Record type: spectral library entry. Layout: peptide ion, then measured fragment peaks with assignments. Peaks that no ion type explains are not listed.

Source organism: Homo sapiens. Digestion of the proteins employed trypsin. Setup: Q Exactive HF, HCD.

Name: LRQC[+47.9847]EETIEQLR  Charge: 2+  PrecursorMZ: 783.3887
175.119 37 y1
253.166 30 b2-NH3
270.193 33 b2
288.203 22 y2
398.252 24 b3
416.261 27 y3
545.305 81 y4
549.248 9 b4
658.389 37 y5
661.267 7 b5-NH3
678.287 32 b5
759.435 49 y6
774.378 10 prec-H2O(2+)
807.339 9 b6
870.466 12 y7-H2O
888.478 100 y7
890.360 13 b7-H2O
1017.525 39 y8
Conf.: 90%